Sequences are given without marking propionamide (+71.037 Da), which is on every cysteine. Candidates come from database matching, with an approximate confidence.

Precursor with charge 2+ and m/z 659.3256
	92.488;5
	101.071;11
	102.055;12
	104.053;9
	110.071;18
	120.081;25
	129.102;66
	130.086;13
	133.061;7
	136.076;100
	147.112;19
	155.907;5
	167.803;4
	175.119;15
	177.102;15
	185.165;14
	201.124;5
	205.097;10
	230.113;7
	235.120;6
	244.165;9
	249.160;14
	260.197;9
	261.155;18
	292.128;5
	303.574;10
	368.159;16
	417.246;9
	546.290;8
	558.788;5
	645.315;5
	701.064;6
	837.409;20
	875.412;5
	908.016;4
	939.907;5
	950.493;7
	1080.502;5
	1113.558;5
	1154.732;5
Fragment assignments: 133.06 (y1 +N); 261.16 (y2 +K); 417.25 (y4 +GV); 546.29 (y5 +E); 837.41 (y7 +YQ); 950.49 (y8 +I); 1113.56 (y9 +Y); 205.10 (b2 +GF); 368.16 (b3 +Y); 177.10 (a2); 292.13 (internal YQ); 101.07 (Q immonium); 102.06 (E immonium); 120.08 (F immonium); 136.08 (Y immonium)
Shortlist:
- GFYIYQEGVKN | 99%
Error: -2.6 ppm
Matched intensity: 50%
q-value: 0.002
Peptide ends: one end was not made by the enzyme

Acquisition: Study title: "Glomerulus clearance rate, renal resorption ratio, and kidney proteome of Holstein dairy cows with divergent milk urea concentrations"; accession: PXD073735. The sample material stems from Bos taurus. Sample conditions: strain: German Holstein; material: kidney cortex and medulla; medium: total mixed ration, 15% crude protein. Digestion protease: trypsin. What were the spectra measured on? Q Exactive HF.